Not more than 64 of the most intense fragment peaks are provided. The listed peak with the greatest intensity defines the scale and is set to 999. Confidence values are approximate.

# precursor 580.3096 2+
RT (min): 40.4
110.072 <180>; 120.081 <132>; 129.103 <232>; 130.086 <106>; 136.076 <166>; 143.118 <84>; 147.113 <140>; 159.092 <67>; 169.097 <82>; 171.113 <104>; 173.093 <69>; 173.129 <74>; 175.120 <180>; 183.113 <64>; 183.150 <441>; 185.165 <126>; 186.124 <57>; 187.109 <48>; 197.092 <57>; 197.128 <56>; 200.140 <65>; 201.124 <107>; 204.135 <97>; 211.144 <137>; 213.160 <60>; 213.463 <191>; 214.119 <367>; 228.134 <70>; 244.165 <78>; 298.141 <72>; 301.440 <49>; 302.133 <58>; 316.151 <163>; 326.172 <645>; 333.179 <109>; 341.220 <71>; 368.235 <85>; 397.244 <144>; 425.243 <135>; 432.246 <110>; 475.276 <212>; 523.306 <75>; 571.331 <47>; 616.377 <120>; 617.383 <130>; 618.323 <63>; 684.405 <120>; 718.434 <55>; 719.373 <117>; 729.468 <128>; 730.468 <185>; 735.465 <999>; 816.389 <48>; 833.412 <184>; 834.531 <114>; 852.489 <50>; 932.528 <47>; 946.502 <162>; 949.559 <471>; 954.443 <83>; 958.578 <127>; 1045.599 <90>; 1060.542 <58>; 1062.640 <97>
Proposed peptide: VNINTWVE(+57.02)K
Reliability: likely
Could also be: none
Observed mass: 1158.605 Da
Peak annotations:
110.072 <180> "?"; 120.081 <132> "?"; 129.103 <232> "y1-H2O"; 130.086 <106> "y1-NH3"; 136.076 <166> "?"; 143.118 <84> "?"; 147.113 <140> "y1"; 159.092 <67> "W immonium"; 169.097 <82> "?"; 171.113 <104> "?"; 173.093 <69> "?"; 173.129 <74> "?"; 175.120 <180> "?"; 183.113 <64> "?"; 183.150 <441> "?"; 185.165 <126> "?"; 186.124 <57> "a2"; 187.109 <48> "?"; 197.092 <57> "b2-NH3"; 197.128 <56> "?"; 200.140 <65> "?"; 201.124 <107> "?"; 204.135 <97> "?"; 211.144 <137> "?"; 213.160 <60> "?"; 213.463 <191> "?"; 214.119 <367> "b2"; 228.134 <70> "?"; 244.165 <78> "?"; 298.141 <72> "?"; 301.440 <49> "?"; 302.133 <58> "?"; 316.151 <163> "y2-NH3"; 326.172 <645> "?"; 333.179 <109> "y2"; 341.220 <71> "?"; 368.235 <85> "?"; 397.244 <144> "?"; 425.243 <135> "?"; 432.246 <110> "y3"; 475.276 <212> "?"; 523.306 <75> "?"; 571.331 <47> "?"; 616.377 <120> "?"; 617.383 <130> "?"; 618.323 <63> "y4"; 684.405 <120> "?"; 718.434 <55> "?"; 719.373 <117> "y5"; 729.468 <128> "?"; 730.468 <185> "?"; 735.465 <999> "?"; 816.389 <48> "y6-NH3"; 833.412 <184> "y6"; 834.531 <114> "?"; 852.489 <50> "?"; 932.528 <47> "?"; 946.502 <162> "y7"; 949.559 <471> "?"; 954.443 <83> "?"; 958.578 <127> "?"; 1045.599 <90> "?"; 1060.542 <58> "y8"; 1062.640 <97> "?"

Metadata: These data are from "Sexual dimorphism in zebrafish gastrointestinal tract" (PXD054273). Organism(s): Danio rerio. The protease used was trypsin. Mass spectrometer Q Exactive HF, fragmentation HCD.